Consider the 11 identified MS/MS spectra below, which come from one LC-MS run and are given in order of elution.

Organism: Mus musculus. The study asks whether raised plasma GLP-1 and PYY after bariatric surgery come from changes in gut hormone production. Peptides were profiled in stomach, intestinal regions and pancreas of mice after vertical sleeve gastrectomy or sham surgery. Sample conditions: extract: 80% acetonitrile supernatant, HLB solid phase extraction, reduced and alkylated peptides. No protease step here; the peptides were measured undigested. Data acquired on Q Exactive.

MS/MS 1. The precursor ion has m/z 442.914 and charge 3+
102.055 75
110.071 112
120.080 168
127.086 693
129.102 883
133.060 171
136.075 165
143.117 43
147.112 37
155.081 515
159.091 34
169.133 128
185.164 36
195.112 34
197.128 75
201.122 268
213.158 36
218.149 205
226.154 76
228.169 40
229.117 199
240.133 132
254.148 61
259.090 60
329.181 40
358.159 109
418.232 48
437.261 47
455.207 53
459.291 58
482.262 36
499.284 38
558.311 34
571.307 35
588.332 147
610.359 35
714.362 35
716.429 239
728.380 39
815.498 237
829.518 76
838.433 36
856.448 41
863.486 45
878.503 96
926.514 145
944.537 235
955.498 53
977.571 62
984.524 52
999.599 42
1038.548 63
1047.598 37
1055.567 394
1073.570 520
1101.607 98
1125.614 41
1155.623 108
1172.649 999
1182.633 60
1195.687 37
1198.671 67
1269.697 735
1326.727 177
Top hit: GPVEEVKELQKA (prob. 99%)
Matched intensity: 67% | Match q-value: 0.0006
Fragment annotation:
102.055 75 E immonium
110.071 112 unknown
120.080 168 unknown
127.086 693 a2
129.102 883 unknown
133.060 171 unknown
136.075 165 unknown
143.117 43 unknown
147.112 37 unknown
155.081 515 b2
159.091 34 unknown
169.133 128 internal PV-CO
185.164 36 unknown
195.112 34 unknown
197.128 75 internal PV
201.122 268 y2-NH3
213.158 36 unknown
218.149 205 y2
226.154 76 a3
228.169 40 internal VK
229.117 199 internal VE
240.133 132 unknown
254.148 61 b3
259.090 60 internal EE
329.181 40 y3-NH3
358.159 109 internal VEE
418.232 48 unknown
437.261 47 unknown
455.207 53 unknown
459.291 58 y4
482.262 36 b9-H2O 2+
499.284 38 internal KELQ
558.311 34 unknown
571.307 35 y5-NH3
588.332 147 y5
610.359 35 unknown
714.362 35 unknown
716.429 239 y6
728.380 39 unknown
815.498 237 y7
829.518 76 unknown
838.433 36 unknown
856.448 41 unknown
863.486 45 unknown
878.503 96 unknown
926.514 145 unknown
944.537 235 y8
955.498 53 unknown
977.571 62 unknown
984.524 52 unknown
999.599 42 unknown
1038.548 63 unknown
1047.598 37 unknown
1055.567 394 y9-H2O
1073.570 520 y9
1101.607 98 unknown
1125.614 41 unknown
1155.623 108 y10-NH3
1172.649 999 y10
1182.633 60 unknown
1195.687 37 unknown
1198.671 67 unknown
1269.697 735 y11
1326.727 177 precursor

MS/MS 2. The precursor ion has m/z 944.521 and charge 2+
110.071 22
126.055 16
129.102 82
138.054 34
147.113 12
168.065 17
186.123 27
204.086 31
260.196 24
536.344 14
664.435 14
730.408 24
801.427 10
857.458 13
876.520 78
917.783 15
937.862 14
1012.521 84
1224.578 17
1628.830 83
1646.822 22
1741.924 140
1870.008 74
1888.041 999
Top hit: LGGKNYELHPDKYILK (prob. 90%)
Matched intensity: 85% | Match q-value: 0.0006
Fragment annotation:
110.071 22 H immonium
126.055 16 unknown
129.102 82 y1-H2O
138.054 34 unknown
147.113 12 y1
168.065 17 unknown
186.123 27 unknown
204.086 31 unknown
260.196 24 y2
536.344 14 y4
664.435 14 y5
730.408 24 internal PDKYIL
801.427 10 unknown
857.458 13 b8-H2O
876.520 78 y7
917.783 15 unknown
937.862 14 unknown
1012.521 84 b9
1224.578 17 unknown
1628.830 83 b14
1646.822 22 unknown
1741.924 140 b15
1870.008 74 unknown
1888.041 999 precursor

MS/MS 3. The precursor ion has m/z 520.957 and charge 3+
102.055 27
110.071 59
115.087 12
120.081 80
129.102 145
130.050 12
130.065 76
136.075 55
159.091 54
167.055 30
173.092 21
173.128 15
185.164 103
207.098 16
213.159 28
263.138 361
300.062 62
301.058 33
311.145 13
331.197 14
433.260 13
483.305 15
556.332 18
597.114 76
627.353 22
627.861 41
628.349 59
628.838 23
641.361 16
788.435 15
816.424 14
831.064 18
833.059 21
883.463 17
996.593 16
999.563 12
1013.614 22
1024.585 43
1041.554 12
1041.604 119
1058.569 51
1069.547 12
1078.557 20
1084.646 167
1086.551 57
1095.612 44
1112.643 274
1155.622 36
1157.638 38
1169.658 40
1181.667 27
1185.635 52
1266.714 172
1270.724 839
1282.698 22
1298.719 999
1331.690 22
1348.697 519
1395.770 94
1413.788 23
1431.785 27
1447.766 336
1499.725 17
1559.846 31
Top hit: IVGGRPARPHAWPF (prob. 99%)
Matched intensity: 73% | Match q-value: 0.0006
Fragment annotation:
102.055 27 unknown
110.071 59 H immonium
115.087 12 unknown
120.081 80 F immonium
129.102 145 unknown
130.050 12 unknown
130.065 76 unknown
136.075 55 unknown
159.091 54 W immonium
167.055 30 unknown
173.092 21 unknown
173.128 15 unknown
185.164 103 a2
207.098 16 unknown
213.159 28 b2
263.138 361 y2
300.062 62 unknown
301.058 33 unknown
311.145 13 unknown
331.197 14 unknown
433.260 13 unknown
483.305 15 b5
556.332 18 unknown
597.114 76 unknown
627.353 22 unknown
627.861 41 unknown
628.349 59 unknown
628.838 23 unknown
641.361 16 unknown
788.435 15 unknown
816.424 14 unknown
831.064 18 unknown
833.059 21 unknown
883.463 17 unknown
996.593 16 unknown
999.563 12 unknown
1013.614 22 a10
1024.585 43 b10-NH3
1041.554 12 unknown
1041.604 119 b10
1058.569 51 unknown
1069.547 12 unknown
1078.557 20 y9
1084.646 167 a11
1086.551 57 unknown
1095.612 44 b11-NH3
1112.643 274 b11
1155.622 36 unknown
1157.638 38 unknown
1169.658 40 unknown
1181.667 27 unknown
1185.635 52 unknown
1266.714 172 unknown
1270.724 839 a12
1282.698 22 unknown
1298.719 999 b12
1331.690 22 unknown
1348.697 519 y12
1395.770 94 b13
1413.788 23 unknown
1431.785 27 unknown
1447.766 336 y13
1499.725 17 unknown
1559.846 31 unknown

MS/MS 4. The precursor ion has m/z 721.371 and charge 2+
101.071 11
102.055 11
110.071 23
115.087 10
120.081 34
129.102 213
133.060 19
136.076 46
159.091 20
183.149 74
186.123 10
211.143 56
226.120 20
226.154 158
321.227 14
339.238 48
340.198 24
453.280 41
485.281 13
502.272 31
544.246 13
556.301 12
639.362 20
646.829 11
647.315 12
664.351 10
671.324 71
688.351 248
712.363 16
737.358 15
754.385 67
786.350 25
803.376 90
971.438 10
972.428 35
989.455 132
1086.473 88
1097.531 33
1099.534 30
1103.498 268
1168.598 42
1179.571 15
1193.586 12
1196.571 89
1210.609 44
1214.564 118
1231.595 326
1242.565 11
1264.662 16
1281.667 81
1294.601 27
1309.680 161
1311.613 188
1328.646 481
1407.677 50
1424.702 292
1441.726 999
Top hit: LPKNWDWRNVN (prob. 90%)
Matched intensity: 78%
Fragment annotation:
101.071 11 unknown
102.055 11 unknown
110.071 23 unknown
115.087 10 unknown
120.081 34 unknown
129.102 213 unknown
133.060 19 y1
136.076 46 unknown
159.091 20 W immonium
183.149 74 a2
186.123 10 unknown
211.143 56 b2
226.120 20 unknown
226.154 158 internal PK
321.227 14 b3-H2O
339.238 48 b3
340.198 24 internal PKN
453.280 41 b4
485.281 13 unknown
502.272 31 y4
544.246 13 internal KNWD
556.301 12 internal WRNV
639.362 20 b5
646.829 11 b10-NH3 2+
647.315 12 unknown
664.351 10 unknown
671.324 71 y5-NH3
688.351 248 y5
712.363 16 precursor-H2O 2+
737.358 15 b6-NH3
754.385 67 b6
786.350 25 y6-NH3
803.376 90 y6
971.438 10 y7-H2O
972.428 35 y7-NH3
989.455 132 y7
1086.473 88 y8-NH3
1097.531 33 unknown
1099.534 30 unknown
1103.498 268 y8
1168.598 42 unknown
1179.571 15 unknown
1193.586 12 b9-NH3
1196.571 89 unknown
1210.609 44 b9
1214.564 118 y9-NH3
1231.595 326 y9
1242.565 11 unknown
1264.662 16 unknown
1281.667 81 unknown
1294.601 27 unknown
1309.680 161 b10
1311.613 188 y10-NH3
1328.646 481 y10
1407.677 50 unknown
1424.702 292 unknown
1441.726 999 precursor

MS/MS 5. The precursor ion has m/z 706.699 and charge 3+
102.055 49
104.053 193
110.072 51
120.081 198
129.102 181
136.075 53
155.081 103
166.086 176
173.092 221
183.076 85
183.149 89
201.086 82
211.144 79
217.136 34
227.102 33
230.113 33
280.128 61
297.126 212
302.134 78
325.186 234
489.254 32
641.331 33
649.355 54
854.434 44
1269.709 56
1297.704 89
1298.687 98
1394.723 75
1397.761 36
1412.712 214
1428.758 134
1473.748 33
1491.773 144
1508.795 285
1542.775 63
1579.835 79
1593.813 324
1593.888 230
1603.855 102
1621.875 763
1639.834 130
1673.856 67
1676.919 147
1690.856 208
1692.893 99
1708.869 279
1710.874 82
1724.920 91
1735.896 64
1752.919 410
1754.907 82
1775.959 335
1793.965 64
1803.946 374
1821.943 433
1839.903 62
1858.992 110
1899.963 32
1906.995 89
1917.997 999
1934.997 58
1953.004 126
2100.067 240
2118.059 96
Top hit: EAPLNPKANREKMTQIMF (prob. 90%)
Matched intensity: 47% | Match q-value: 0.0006
Fragment annotation:
102.055 49 a1
104.053 193 M immonium
110.072 51 unknown
120.081 198 F immonium
129.102 181 unknown
136.075 53 unknown
155.081 103 unknown
166.086 176 y1
173.092 221 a2
183.076 85 b2-H2O
183.149 89 internal PL-CO
201.086 82 b2
211.144 79 internal PL
217.136 34 unknown
227.102 33 unknown
230.113 33 internal TQ
280.128 61 b3-H2O
297.126 212 y2
302.134 78 unknown
325.186 234 internal PLN
489.254 32 unknown
641.331 33 unknown
649.355 54 unknown
854.434 44 y14 2+
1269.709 56 unknown
1297.704 89 unknown
1298.687 98 unknown
1394.723 75 unknown
1397.761 36 unknown
1412.712 214 unknown
1428.758 134 unknown
1473.748 33 unknown
1491.773 144 unknown
1508.795 285 unknown
1542.775 63 unknown
1579.835 79 unknown
1593.813 324 y13
1593.888 230 unknown
1603.855 102 unknown
1621.875 763 unknown
1639.834 130 unknown
1673.856 67 unknown
1676.919 147 unknown
1690.856 208 b15-H2O
1692.893 99 unknown
1708.869 279 b15
1710.874 82 unknown
1724.920 91 unknown
1735.896 64 unknown
1752.919 410 unknown
1754.907 82 unknown
1775.959 335 unknown
1793.965 64 a16
1803.946 374 b16-H2O
1821.943 433 b16
1839.903 62 unknown
1858.992 110 unknown
1899.963 32 unknown
1906.995 89 unknown
1917.997 999 y16
1934.997 58 b17-H2O
1953.004 126 b17
2100.067 240 unknown
2118.059 96 unknown

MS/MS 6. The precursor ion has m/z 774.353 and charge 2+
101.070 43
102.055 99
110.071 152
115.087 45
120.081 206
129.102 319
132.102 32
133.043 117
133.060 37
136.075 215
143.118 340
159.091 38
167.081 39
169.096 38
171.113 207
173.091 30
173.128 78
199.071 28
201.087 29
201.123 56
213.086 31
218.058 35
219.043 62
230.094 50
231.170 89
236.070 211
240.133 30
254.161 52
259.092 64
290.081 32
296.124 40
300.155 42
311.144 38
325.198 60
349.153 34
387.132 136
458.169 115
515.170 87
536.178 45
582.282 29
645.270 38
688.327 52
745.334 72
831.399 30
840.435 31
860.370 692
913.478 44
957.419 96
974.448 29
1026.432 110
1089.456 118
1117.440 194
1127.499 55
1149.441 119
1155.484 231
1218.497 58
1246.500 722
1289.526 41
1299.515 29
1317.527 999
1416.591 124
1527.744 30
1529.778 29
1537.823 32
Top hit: RPAPC[Carbamidomethyl]YDPC[Carbamidomethyl]EAVL (prob. 99%)
Matched intensity: 66% | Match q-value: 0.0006
Fragment annotation:
101.070 43 unknown
102.055 99 E immonium
110.071 152 unknown
115.087 45 unknown
120.081 206 unknown
129.102 319 unknown
132.102 32 y1
133.043 117 C(cam) immonium
133.060 37 unknown
136.075 215 Y immonium
143.118 340 internal AV-CO
159.091 38 unknown
167.081 39 unknown
169.096 38 internal PA
171.113 207 internal AV
173.091 30 internal EA-CO
173.128 78 unknown
199.071 28 unknown
201.087 29 internal EA
201.123 56 unknown
213.086 31 internal DP
218.058 35 unknown
219.043 62 unknown
230.094 50 unknown
231.170 89 y2
236.070 211 unknown
240.133 30 unknown
254.161 52 b2
259.092 64 unknown
290.081 32 internal C[Carbamidomethyl]E
296.124 40 unknown
300.155 42 internal EAV
311.144 38 unknown
325.198 60 b3
349.153 34 unknown
387.132 136 internal PC[Carbamidomethyl]E
458.169 115 internal PC[Carbamidomethyl]EA
515.170 87 unknown
536.178 45 internal PC[Carbamidomethyl]YD
582.282 29 b5
645.270 38 unknown
688.327 52 y6
745.334 72 b6
831.399 30 unknown
840.435 31 unknown
860.370 692 b7
913.478 44 unknown
957.419 96 b8
974.448 29 unknown
1026.432 110 unknown
1089.456 118 a9
1117.440 194 b9
1127.499 55 unknown
1149.441 119 unknown
1155.484 231 unknown
1218.497 58 a10
1246.500 722 b10
1289.526 41 unknown
1299.515 29 b11-H2O
1317.527 999 b11
1416.591 124 b12
1527.744 30 unknown
1529.778 29 unknown
1537.823 32 unknown

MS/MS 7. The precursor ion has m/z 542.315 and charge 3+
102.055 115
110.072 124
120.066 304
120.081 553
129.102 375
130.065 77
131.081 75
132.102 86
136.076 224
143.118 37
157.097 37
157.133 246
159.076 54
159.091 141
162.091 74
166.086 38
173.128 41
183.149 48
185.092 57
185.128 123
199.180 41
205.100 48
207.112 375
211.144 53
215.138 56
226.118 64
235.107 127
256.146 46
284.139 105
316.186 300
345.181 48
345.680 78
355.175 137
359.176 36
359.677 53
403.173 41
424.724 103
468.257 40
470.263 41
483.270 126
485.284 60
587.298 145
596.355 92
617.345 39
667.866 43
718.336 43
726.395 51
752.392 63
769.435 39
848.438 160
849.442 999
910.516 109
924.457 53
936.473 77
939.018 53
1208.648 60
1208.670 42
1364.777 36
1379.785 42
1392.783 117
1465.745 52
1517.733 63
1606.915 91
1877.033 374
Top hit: AINKC[Carbamidomethyl]PLLKPWALT (prob. 90%)
Matched intensity: 18% | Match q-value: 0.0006
Fragment annotation:
102.055 115 y1-H2O
110.072 124 unknown
120.066 304 y1
120.081 553 unknown
129.102 375 unknown
130.065 77 unknown
131.081 75 unknown
132.102 86 unknown
136.076 224 unknown
143.118 37 unknown
157.097 37 unknown
157.133 246 a2
159.076 54 unknown
159.091 141 W immonium
162.091 74 unknown
166.086 38 unknown
173.128 41 unknown
183.149 48 unknown
185.092 57 unknown
185.128 123 b2
199.180 41 unknown
205.100 48 unknown
207.112 375 unknown
211.144 53 unknown
215.138 56 y2-H2O
226.118 64 unknown
235.107 127 unknown
256.146 46 unknown
284.139 105 unknown
316.186 300 unknown
345.181 48 unknown
345.680 78 unknown
355.175 137 unknown
359.176 36 unknown
359.677 53 unknown
403.173 41 unknown
424.724 103 unknown
468.257 40 unknown
470.263 41 unknown
483.270 126 unknown
485.284 60 unknown
587.298 145 b5
596.355 92 unknown
617.345 39 unknown
667.866 43 unknown
718.336 43 unknown
726.395 51 unknown
752.392 63 unknown
769.435 39 unknown
848.438 160 unknown
849.442 999 unknown
910.516 109 b8
924.457 53 unknown
936.473 77 unknown
939.018 53 unknown
1208.648 60 unknown
1208.670 42 unknown
1364.777 36 unknown
1379.785 42 unknown
1392.783 117 b12
1465.745 52 unknown
1517.733 63 unknown
1606.915 91 unknown
1877.033 374 unknown

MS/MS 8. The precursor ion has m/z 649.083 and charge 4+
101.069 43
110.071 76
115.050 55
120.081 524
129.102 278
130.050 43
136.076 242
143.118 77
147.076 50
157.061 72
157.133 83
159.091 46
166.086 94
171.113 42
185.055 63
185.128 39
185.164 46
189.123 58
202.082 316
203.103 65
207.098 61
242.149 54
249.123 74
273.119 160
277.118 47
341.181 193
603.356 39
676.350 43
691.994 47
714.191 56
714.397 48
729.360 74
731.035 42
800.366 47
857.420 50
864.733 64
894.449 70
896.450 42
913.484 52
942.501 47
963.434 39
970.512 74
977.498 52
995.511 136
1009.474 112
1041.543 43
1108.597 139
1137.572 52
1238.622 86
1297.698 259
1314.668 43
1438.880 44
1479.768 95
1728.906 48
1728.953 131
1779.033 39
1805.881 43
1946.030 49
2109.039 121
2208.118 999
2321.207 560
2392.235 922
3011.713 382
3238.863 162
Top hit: SNAIVRFPNDQLTKDQERALMF (prob. 99%)
Matched intensity: 54% | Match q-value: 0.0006
Fragment annotation:
101.069 43 unknown
110.071 76 unknown
115.050 55 unknown
120.081 524 F immonium
129.102 278 unknown
130.050 43 unknown
136.076 242 unknown
143.118 77 unknown
147.076 50 unknown
157.061 72 unknown
157.133 83 internal AI-CO
159.091 46 unknown
166.086 94 y1
171.113 42 unknown
185.055 63 b2-NH3
185.128 39 internal AI
185.164 46 unknown
189.123 58 unknown
202.082 316 b2
203.103 65 unknown
207.098 61 unknown
242.149 54 internal QL
249.123 74 unknown
273.119 160 b3
277.118 47 unknown
341.181 193 unknown
603.356 39 unknown
676.350 43 y11 2+
691.994 47 unknown
714.191 56 unknown
714.397 48 unknown
729.360 74 unknown
731.035 42 unknown
800.366 47 unknown
857.420 50 unknown
864.733 64 unknown
894.449 70 y7
896.450 42 unknown
913.484 52 unknown
942.501 47 unknown
963.434 39 unknown
970.512 74 unknown
977.498 52 unknown
995.511 136 unknown
1009.474 112 y8
1041.543 43 unknown
1108.597 139 unknown
1137.572 52 y9
1238.622 86 y10
1297.698 259 unknown
1314.668 43 unknown
1438.880 44 unknown
1479.768 95 y12
1728.906 48 unknown
1728.953 131 unknown
1779.033 39 unknown
1805.881 43 y15
1946.030 49 unknown
2109.039 121 y17
2208.118 999 y18
2321.207 560 y19
2392.235 922 y20
3011.713 382 unknown
3238.863 162 unknown

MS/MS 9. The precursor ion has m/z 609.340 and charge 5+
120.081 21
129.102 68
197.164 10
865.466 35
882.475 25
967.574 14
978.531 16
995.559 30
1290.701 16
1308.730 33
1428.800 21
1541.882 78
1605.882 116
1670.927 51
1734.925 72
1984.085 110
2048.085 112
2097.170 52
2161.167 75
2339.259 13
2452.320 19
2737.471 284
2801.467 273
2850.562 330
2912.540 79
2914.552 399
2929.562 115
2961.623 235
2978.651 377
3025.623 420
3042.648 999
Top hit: KLNRQNQIVVDEIRERLFEQVM[Oxidation]RI (prob. 90%)
Matched intensity: 68% | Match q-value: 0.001
Fragment annotation:
120.081 21 F immonium
129.102 68 unknown
197.164 10 unknown
865.466 35 b7-NH3
882.475 25 unknown
967.574 14 unknown
978.531 16 unknown
995.559 30 unknown
1290.701 16 unknown
1308.730 33 b11
1428.800 21 y11-CH4SO
1541.882 78 y12-CH4SO
1605.882 116 y12
1670.927 51 y13-CH4SO
1734.925 72 y13
1984.085 110 y16-CH4SO
2048.085 112 y16
2097.170 52 y17-CH4SO
2161.167 75 y17
2339.259 13 y19-CH4SO
2452.320 19 unknown
2737.471 284 y22-CH4SO
2801.467 273 y22
2850.562 330 y23-CH4SO
2912.540 79 unknown
2914.552 399 y23
2929.562 115 unknown
2961.623 235 unknown
2978.651 377 unknown
3025.623 420 unknown
3042.648 999 precursor

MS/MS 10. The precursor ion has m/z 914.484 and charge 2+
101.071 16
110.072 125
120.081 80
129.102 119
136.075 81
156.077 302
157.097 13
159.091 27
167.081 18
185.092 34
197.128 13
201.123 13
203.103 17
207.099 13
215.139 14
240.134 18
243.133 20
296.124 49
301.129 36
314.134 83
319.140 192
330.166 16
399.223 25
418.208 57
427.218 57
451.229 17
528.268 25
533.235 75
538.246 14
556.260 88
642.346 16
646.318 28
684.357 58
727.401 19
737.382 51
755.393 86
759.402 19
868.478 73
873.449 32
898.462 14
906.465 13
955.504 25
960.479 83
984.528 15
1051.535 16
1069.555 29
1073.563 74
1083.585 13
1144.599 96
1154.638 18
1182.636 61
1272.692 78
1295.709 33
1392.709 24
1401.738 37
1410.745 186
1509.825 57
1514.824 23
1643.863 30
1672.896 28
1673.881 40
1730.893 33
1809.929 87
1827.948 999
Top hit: PSELEKALSNLIDVYH (prob. 90%)
Matched intensity: 86% | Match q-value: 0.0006
Fragment annotation:
101.071 16 unknown
110.072 125 H immonium
120.081 80 unknown
129.102 119 unknown
136.075 81 Y immonium
156.077 302 y1
157.097 13 a2
159.091 27 unknown
167.081 18 b2-H2O
185.092 34 b2
197.128 13 unknown
201.123 13 internal LS
203.103 17 unknown
207.099 13 unknown
215.139 14 internal EL-CO
240.134 18 unknown
243.133 20 internal EL
296.124 49 b3-H2O
301.129 36 y2-H2O
314.134 83 b3
319.140 192 y2
330.166 16 internal SEL
399.223 25 a4
418.208 57 y3
427.218 57 b4
451.229 17 unknown
528.268 25 a5
533.235 75 y4
538.246 14 b5-H2O
556.260 88 b5
642.346 16 unknown
646.318 28 y5
684.357 58 b6
727.401 19 a7
737.382 51 b7-H2O
755.393 86 b7
759.402 19 y6
868.478 73 b8
873.449 32 y7
898.462 14 unknown
906.465 13 unknown
955.504 25 b9
960.479 83 y8
984.528 15 unknown
1051.535 16 b10-H2O
1069.555 29 b10
1073.563 74 y9
1083.585 13 unknown
1144.599 96 y10
1154.638 18 a11
1182.636 61 b11
1272.692 78 y11
1295.709 33 b12
1392.709 24 unknown
1401.738 37 y12
1410.745 186 b13
1509.825 57 b14
1514.824 23 y13
1643.863 30 y14
1672.896 28 unknown
1673.881 40 unknown
1730.893 33 y15
1809.929 87 unknown
1827.948 999 precursor

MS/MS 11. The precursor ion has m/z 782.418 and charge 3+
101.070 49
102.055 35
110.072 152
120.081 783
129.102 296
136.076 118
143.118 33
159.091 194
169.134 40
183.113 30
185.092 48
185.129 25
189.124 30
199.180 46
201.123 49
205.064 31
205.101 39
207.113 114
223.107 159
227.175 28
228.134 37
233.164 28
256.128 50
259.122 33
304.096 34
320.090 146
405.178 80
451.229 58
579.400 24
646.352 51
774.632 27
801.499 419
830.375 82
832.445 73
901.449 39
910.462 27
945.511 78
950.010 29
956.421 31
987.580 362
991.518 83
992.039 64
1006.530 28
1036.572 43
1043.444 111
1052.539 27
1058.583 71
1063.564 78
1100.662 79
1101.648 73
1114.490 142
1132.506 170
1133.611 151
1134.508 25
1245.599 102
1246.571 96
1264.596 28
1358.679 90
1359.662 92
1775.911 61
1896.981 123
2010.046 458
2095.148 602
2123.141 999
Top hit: [Acetyl]-SLC[Carbamidomethyl]ERAASGSALLWPRVLLFG (prob. 90%)
Matched intensity: 65% | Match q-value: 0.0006
Fragment annotation:
101.070 49 unknown
102.055 35 a1
110.072 152 unknown
120.081 783 F immonium
129.102 296 unknown
136.076 118 unknown
143.118 33 unknown
159.091 194 W immonium
169.134 40 unknown
183.113 30 unknown
185.092 48 unknown
185.129 25 internal AL
189.124 30 unknown
199.180 46 internal LL-CO
201.123 49 unknown
205.064 31 unknown
205.101 39 unknown
207.113 114 unknown
223.107 159 y2
227.175 28 internal LL
228.134 37 unknown
233.164 28 unknown
256.128 50 unknown
259.122 33 unknown
304.096 34 unknown
320.090 146 unknown
405.178 80 unknown
451.229 58 unknown
579.400 24 internal PRVLL
646.352 51 unknown
774.632 27 unknown
801.499 419 y7
830.375 82 b7
832.445 73 unknown
901.449 39 unknown
910.462 27 unknown
945.511 78 unknown
950.010 29 unknown
956.421 31 b9-H2O
987.580 362 y8
991.518 83 unknown
992.039 64 unknown
1006.530 28 unknown
1036.572 43 unknown
1043.444 111 b10-H2O
1052.539 27 unknown
1058.583 71 unknown
1063.564 78 unknown
1100.662 79 y9
1101.648 73 unknown
1114.490 142 b11-H2O
1132.506 170 b11
1133.611 151 unknown
1134.508 25 unknown
1245.599 102 b12
1246.571 96 unknown
1264.596 28 unknown
1358.679 90 b13
1359.662 92 unknown
1775.911 61 unknown
1896.981 123 b17
2010.046 458 b18
2095.148 602 a19
2123.141 999 b19